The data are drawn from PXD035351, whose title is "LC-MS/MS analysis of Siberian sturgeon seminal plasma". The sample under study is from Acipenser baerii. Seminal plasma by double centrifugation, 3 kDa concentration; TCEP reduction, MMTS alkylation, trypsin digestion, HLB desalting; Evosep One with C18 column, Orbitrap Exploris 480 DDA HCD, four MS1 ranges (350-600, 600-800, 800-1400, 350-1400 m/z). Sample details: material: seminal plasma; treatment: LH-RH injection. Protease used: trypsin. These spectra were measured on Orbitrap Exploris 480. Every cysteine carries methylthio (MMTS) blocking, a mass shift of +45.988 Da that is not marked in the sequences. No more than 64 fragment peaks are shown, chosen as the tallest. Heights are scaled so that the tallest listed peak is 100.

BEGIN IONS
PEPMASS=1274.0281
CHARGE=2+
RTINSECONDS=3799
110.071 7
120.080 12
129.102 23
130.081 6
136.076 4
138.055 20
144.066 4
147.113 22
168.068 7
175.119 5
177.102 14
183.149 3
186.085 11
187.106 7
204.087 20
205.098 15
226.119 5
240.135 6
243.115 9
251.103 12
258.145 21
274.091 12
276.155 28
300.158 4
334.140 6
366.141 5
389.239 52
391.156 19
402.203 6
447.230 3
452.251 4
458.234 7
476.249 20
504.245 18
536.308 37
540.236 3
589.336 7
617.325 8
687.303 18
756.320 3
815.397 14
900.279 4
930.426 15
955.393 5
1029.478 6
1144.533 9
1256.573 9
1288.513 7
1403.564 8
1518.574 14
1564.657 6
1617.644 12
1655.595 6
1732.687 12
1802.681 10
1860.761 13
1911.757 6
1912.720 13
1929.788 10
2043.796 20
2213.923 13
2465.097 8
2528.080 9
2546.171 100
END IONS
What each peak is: y1 at 147.113 | y2 at 276.155 | y3 at 389.239 | y4 at 536.308 | y18 at 2213.923 | b3 at 334.140 | b4 at 447.230 | y1-H2O at 129.102 | y2-H2O at 258.145 | internal-EGI at 300.158 | imm. H at 110.071 | imm. F at 120.080
ID: FEGILQSCCHDAHIDTCFLEK
Confidence: 60%
Neutral mass: 2546.042 Da